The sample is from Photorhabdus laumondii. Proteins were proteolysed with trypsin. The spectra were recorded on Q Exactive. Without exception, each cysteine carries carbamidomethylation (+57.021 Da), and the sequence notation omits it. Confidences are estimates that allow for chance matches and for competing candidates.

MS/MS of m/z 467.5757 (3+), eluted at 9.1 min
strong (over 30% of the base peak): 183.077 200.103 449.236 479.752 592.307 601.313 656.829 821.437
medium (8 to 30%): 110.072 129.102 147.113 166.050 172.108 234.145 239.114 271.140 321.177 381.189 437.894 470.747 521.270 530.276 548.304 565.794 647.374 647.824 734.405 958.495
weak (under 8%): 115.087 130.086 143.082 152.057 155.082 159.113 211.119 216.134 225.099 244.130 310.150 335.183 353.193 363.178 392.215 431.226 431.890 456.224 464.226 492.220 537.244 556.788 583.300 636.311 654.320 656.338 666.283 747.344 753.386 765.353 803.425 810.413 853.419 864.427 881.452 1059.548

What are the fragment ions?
{"y1 +K": 147.113, "y2 +S": 234.145, "y3 +S": 321.177, "y4 +A": 392.215, "y5 +G": 449.236, "y6 +V": 548.304, "y7 +V": 647.374, "y8 +S": 734.405, "y9 +S": 821.437, "y10 +H": 958.495, "y10^2+": 479.752, "y11 +T": 1059.548, "y11^2+": 530.276, "y12^2+ +A": 565.794, "y13^2+ +A": 601.313, "b2 +AQ": 200.103, "b3 +A": 271.140, "b9": 853.419, "y1-18": 129.102, "y1-17": 130.086, "y2-18": 216.134, "y5-18": 431.226, "y9-18": 803.425, "y10-18^2+": 470.747, "y11-18^2+": 521.270, "y12-18^2+": 556.788, "y13-18^2+": 592.307, "y14-18^2+": 656.338, "y14-17^2+": 656.829, "b2-17": 183.077, "a2": 172.108, "int AA-28": 115.087, "int AA": 143.082, "int TH-28": 211.119, "int HS": 225.099, "int TH": 239.114, "int AAT": 244.130, "int ATH": 310.150, "int AATH": 381.189, "imm(H)": 110.072}

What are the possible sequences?
#1 AQAATHSSVVGASSK 0.99

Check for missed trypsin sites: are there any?
No missed cleavages.